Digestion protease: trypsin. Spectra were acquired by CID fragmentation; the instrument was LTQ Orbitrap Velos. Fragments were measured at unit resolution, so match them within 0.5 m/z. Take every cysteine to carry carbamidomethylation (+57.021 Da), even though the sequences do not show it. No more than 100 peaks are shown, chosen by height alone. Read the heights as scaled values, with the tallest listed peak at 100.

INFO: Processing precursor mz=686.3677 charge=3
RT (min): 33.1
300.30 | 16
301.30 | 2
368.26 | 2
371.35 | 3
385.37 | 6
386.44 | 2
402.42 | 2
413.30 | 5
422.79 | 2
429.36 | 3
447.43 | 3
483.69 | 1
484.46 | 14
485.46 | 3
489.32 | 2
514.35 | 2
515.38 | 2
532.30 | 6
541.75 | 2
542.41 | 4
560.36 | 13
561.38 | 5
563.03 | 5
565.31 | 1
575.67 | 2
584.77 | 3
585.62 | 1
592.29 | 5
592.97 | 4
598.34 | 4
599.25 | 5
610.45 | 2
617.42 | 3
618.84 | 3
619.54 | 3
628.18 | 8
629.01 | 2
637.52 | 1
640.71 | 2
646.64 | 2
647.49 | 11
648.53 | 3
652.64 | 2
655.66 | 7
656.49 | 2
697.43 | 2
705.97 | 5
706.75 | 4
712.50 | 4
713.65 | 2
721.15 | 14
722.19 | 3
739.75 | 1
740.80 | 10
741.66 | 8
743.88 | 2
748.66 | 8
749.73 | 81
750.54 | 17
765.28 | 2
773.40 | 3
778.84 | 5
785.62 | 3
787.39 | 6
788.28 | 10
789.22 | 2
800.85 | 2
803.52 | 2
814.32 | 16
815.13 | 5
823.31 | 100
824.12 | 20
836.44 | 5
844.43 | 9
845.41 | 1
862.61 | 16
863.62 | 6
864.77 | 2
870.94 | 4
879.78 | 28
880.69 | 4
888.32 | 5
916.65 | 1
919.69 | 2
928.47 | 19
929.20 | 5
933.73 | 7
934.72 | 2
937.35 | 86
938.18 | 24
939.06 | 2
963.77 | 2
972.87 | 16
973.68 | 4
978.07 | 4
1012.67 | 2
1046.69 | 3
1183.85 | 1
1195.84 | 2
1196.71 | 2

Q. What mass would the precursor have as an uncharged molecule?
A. Computed: 2056.081 Da. Method: (m/z − 1.00728) × 3.

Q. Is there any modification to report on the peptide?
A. The answer is yes: a heavy SILAC label on R18.

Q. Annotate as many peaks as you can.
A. 371.35: y3, 484.46: y4, 647.49: y5, 748.66: y6, 862.61: y7, 933.73: y8, 1046.69: y9, 628.18: y11 2+, 721.15: y12 2+, 749.73: y13 2+, 823.31: y14 2+, 879.78: y15 2+, 972.87: y17 2+, 300.30: b3, 413.30: b4, 560.36: b5, 617.42: b6, 563.03: b10 2+, 655.66: b12 2+, 705.97: b13 2+, 844.43: b15 2+, 542.41: b5-H2O, 937.35: y16 2+ or b17 2+, 485.46: y4 13C, 561.38: b5 13C, 648.53: y5 13C, 863.62: y7 13C, 934.72: y8 13C

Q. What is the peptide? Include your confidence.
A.
1. LADLFGWAHLANTYISVR(+10.01)	very strong